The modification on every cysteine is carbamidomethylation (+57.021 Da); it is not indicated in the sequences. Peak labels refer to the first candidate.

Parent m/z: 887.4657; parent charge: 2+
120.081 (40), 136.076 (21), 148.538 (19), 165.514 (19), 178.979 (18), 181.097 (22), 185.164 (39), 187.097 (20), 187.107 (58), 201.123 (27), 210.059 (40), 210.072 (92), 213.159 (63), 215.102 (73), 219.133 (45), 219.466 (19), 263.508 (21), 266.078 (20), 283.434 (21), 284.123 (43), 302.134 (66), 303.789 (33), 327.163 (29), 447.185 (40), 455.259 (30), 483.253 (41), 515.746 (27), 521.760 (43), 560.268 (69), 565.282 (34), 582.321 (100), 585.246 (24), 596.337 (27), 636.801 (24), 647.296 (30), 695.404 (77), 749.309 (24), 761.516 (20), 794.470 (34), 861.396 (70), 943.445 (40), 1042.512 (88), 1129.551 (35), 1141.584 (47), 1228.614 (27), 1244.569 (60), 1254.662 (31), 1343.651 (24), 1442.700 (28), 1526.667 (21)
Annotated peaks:
582.321: internal PTQGVV
215.102: b2
861.396: b8
560.268: internal PGEYL
302.134: b3
1244.569: b12
187.107: a2
219.133: y2
284.123: b3-H2O
483.253: internal PTQGV
447.185: internal PGEY
327.163: internal PTQ
1442.700: b14
201.123: y2-H2O
1343.651: b13
585.246: b6
136.076: immonium Y
Best hit: DVSPGEYLPTQGVVLVT, very strong
Elemental formula: C80H128N18O27 | Precursor error: -1.6 ppm | Cleavages seen: 8 of 16 | Measured neutral mass: 1772.917 Da | Cleavage: one end was not made by the enzyme | Order taken from the database: D1-V2, P4-E6, Y7-L8, P9-G12, V16-T17

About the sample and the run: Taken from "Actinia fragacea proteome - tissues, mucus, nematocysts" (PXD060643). The sample comes from Actinia fragacea. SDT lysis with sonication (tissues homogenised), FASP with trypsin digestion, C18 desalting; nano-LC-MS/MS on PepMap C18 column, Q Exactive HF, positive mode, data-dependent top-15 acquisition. Recorded for this sample: extract: SDT buffer protein extract, trypsin digest. Proteins were subjected to digestion with trypsin. Fragment spectra were generated by HCD and measured on Q Exactive HF.